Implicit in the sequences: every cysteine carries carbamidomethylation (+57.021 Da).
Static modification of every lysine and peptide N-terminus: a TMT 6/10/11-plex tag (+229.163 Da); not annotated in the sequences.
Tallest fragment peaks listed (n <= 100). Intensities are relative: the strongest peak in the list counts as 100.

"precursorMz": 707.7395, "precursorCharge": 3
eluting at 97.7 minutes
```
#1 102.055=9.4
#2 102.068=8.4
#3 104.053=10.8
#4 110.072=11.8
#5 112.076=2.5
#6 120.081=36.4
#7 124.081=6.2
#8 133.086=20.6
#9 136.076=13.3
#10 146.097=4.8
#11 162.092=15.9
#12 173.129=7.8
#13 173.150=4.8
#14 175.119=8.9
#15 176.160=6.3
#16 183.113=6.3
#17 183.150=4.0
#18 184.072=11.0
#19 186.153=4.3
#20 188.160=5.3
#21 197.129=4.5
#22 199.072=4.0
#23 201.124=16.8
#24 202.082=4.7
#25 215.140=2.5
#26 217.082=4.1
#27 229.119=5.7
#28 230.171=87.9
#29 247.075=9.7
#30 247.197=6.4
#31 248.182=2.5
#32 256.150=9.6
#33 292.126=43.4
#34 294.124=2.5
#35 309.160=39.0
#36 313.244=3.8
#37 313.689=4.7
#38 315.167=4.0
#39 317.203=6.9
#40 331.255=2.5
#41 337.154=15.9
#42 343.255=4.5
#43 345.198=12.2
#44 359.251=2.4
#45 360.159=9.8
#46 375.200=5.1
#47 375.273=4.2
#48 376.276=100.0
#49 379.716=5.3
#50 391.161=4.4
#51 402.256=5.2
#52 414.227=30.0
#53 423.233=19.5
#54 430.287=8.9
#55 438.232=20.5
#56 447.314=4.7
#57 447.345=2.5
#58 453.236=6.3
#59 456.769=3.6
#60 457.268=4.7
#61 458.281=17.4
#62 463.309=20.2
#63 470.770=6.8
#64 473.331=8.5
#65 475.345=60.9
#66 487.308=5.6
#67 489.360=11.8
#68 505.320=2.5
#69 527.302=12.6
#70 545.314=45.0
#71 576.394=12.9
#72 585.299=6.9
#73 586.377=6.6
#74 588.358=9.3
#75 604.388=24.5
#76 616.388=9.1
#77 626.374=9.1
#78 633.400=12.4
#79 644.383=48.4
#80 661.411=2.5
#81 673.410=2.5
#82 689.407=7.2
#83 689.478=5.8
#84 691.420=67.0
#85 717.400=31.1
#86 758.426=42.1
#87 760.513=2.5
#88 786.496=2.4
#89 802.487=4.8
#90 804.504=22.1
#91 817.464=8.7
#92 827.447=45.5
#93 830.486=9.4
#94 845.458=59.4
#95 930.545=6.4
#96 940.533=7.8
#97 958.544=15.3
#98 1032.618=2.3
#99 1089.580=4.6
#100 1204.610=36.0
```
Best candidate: DLSVNSLMDILSEVK, probability 99%
Mods: only the fixed ones; Mass error: +7.6 ppm; Bonds covered: 14 of 14; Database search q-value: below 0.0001; Source protein: Ubiquitin-like modifier-activating enzyme 6 (Uba6, Q8C7R4); Species: Mus musculus; Observed mass: 2120.197 Da; Order taken from the database: none
Explained peaks:
102.055 → immonium E
104.053 → immonium M
173.129 → int LS-CO
183.113 → int LS-H2O
184.072 → int NS-H2O
199.072 → int SE-H2O
201.124 → int LS
202.082 → int NS
217.082 → int SE
229.119 → int DI
230.171 → cleaved tag
247.075 → int MD
315.167 → int NSL
317.203 → a1
345.198 → b1
359.251 → y1-NH3
360.159 → int LMD
376.276 → y1
430.287 → a2
458.281 → b2
475.345 → y2
527.302 → b3-H2O
545.314 → b3
586.377 → y3-H2O
604.388 → y3
616.388 → a4
626.374 → b4-H2O
644.383 → b4
673.410 → y4-H2O
691.420 → y4
758.426 → b5
786.496 → y5-H2O
804.504 → y5
817.464 → a6
827.447 → b6-H2O
845.458 → b6
930.545 → a7
940.533 → b7-H2O
958.544 → b7
1032.618 → y7
1089.580 → b8
1204.610 → b9

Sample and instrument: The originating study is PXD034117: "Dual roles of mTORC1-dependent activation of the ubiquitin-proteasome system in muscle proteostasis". Taxon: Mus musculus. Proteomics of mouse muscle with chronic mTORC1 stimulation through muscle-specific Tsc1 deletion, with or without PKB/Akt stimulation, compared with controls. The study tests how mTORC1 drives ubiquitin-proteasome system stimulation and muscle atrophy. Sample details: material: skeletal muscle. Proteolytic enzyme: trypsin. Recorded on Q Exactive HF.